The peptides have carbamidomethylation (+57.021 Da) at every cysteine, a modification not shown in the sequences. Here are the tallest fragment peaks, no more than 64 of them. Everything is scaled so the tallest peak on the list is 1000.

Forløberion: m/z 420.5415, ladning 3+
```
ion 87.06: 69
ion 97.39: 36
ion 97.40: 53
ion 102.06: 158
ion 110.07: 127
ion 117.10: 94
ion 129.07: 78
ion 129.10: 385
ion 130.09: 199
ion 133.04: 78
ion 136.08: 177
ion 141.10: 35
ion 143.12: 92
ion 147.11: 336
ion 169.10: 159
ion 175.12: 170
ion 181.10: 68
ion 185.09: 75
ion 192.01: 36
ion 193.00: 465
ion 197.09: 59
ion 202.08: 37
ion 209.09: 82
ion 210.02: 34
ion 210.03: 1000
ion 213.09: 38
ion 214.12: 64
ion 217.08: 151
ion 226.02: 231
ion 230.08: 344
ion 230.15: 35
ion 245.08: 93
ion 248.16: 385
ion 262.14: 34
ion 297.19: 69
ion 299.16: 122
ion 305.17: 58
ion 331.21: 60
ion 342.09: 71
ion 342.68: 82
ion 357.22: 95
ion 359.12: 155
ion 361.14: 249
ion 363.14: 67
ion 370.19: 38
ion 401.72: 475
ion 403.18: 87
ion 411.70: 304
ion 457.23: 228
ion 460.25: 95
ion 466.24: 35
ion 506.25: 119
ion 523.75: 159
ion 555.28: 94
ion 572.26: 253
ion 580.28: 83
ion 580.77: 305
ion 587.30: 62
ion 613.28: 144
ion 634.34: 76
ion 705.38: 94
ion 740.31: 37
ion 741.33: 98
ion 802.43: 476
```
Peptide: VNDEPAKEETK
Probability: 99%
PTMs: none | Error: -1.1 ppm | Cleavages seen: 9 of 10 | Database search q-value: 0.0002 | Protein: PDZ domain-containing protein (PLOB_00004219, A0ABN8QE45) | Organism: Porites lobata | Neutral mass: 1258.603 Da | Residues the ladder does not order: none
Peak assignments: [(87.06, "immonium N"), (102.06, "immonium E"), (129.10, "y1-H2O"), (130.09, "y1-NH3"), (147.11, "y1"), (197.09, "b2-NH3"), (214.12, "b2"), (230.15, "y2-H2O"), (248.16, "y2"), (297.19, "internal PAK"), (359.12, "internal NDE"), (401.72, "y7++"), (457.23, "y8-H2O++"), (466.24, "y8++"), (506.25, "y4"), (523.75, "y9++"), (555.28, "internal PAKEE"), (572.26, "y10-NH3++"), (580.77, "y10++"), (634.34, "y5"), (705.38, "y6"), (802.43, "y7")]

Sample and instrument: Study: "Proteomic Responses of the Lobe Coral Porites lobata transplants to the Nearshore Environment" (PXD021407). The specimen is from Porites lobata. Peptides were produced with trypsin as the protease. Acquisition details: instrument Q Exactive, fragmentation HCD.